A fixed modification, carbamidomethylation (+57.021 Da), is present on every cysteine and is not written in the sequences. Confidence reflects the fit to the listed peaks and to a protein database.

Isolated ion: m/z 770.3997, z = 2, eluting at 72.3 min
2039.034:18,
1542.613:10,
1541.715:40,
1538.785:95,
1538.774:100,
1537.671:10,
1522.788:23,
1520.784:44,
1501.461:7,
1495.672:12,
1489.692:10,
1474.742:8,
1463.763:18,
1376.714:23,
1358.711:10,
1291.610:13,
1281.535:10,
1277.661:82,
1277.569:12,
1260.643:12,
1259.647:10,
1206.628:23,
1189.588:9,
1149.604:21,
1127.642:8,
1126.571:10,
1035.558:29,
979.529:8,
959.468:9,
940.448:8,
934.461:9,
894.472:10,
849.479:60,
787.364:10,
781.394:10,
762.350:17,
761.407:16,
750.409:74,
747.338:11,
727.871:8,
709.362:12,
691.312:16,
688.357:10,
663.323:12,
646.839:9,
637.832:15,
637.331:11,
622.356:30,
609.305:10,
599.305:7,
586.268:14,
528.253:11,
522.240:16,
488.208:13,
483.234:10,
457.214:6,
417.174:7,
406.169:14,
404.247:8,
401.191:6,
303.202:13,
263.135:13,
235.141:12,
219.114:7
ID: YVAGNWVQAAGYLK (confidence 99%)
PTMs: none; Formula: C73H106N18O19; Theoretical neutral mass: 1538.7882 Da; Cleavages seen: 8 of 13; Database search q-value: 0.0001; Protein: Fish-egg lectin (LOC110490865, A0A8C7PJA9); Position in protein: 87-100; Precursor neutral mass: 1538.785 Da; Order not shown by the fragments: A9-K14
Fragment annotation:
- 622.356: y6
- 750.409: y7
- 849.479: y8
- 1035.558: y9
- 1149.604: y10
- 1206.628: y11
- 1277.661: y12
- 1376.714: y13
- 263.135: b2
- 691.312: b6
- 1189.588: y11-NH3
- 1260.643: y12-NH3
- 488.208: b5-NH3
- 235.141: a2
- 663.323: a6
- 761.407: precursor-H2O 2+
- 457.214: int(GNWV)
- 528.253: int(NWVQ)

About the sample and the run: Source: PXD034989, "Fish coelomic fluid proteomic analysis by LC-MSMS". Digestion of the proteins employed trypsin. Which instrument? timsTOF Pro.